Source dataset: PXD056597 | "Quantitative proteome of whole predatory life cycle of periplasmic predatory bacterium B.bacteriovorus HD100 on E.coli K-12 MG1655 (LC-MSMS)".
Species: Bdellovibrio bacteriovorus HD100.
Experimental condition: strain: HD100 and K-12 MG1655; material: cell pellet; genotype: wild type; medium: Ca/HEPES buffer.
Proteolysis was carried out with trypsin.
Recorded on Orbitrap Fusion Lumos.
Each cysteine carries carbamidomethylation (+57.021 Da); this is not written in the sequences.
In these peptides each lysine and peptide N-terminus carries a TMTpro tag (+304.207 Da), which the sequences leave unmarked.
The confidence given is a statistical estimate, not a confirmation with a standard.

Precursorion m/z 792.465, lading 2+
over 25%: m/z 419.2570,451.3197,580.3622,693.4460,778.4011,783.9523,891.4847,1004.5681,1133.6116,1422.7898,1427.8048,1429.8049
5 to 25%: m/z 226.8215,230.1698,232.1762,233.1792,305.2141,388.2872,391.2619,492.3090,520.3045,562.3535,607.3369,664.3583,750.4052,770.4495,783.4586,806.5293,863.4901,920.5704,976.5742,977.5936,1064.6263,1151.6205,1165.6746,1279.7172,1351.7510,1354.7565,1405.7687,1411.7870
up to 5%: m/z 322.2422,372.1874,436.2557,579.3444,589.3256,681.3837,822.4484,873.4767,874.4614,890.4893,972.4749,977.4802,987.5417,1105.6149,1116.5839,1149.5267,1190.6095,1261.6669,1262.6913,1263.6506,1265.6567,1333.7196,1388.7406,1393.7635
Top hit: NTSGNLIEK
Conf.: very high
Runners-up: none
Explained intensity: 63%; Cleavages seen: 8 of 8; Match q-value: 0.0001; Protein's organism: Bdellovibrio bacteriovorus
Peak assignments:
451.32 y1
580.36 y2
693.45 y3
806.53 y4
920.57 y5
977.59 y6
1064.63 y7
1165.67 y8
419.26 b1
520.30 b2
607.34 b3
664.36 b4
778.40 b5
891.48 b6
1004.57 b7
1133.61 b8
562.35 y2-H2O
589.33 b3-H2O
873.48 b6-H2O
874.46 b6-NH3
987.54 b7-NH3
1116.58 b8-NH3
391.26 a1
492.31 a2
579.34 a3
750.41 a5
863.49 a6
976.57 a7
1105.61 a8
783.46 prec-H2O++
783.95 prec-NH3++
372.19 SGNL internal
305.21 cleaved tag